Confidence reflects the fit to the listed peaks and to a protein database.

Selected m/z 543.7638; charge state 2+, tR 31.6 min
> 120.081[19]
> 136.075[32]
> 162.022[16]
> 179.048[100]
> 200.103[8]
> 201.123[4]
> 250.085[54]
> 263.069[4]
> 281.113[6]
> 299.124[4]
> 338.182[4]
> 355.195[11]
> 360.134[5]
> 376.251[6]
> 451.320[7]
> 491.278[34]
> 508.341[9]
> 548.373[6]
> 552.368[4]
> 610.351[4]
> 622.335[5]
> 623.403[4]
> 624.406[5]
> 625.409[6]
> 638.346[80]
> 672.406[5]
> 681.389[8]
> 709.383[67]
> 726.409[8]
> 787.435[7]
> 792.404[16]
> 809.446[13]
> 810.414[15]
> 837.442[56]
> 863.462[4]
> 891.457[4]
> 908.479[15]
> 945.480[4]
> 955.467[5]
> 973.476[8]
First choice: (tmtpro)-ADFAQAC(cam) [secure, 99%]
Theoretical neutral mass: 1085.5136 Da | Mass error: -0.5 ppm | Matched intensity: 70% | Cleavage: one end was not made by the enzyme | Stretches of unproven order: none
Interpreted peaks: 179.048 y1 +C(cam), 250.085 y2 +A, 376.251 b1 +(tmtpro)-A, 491.278 b2 +D, 638.346 b3 +F, 709.383 b4 +A, 837.442 b5 +Q, 908.479 b6 +A, 360.134 y3-H2O, 891.457 b6-NH3, 610.351 a3, 681.389 a4, 809.446 a5, 200.103 internal-AQ, 120.081 imm. F

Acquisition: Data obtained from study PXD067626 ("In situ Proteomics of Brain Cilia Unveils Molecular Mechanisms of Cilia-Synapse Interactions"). This one is from Mus musculus. Conditions of this sample: extract: streptavidin-enriched biotinylated proteins; fraction: fraction 2. Digestion: trypsin. Fragmented using HCD.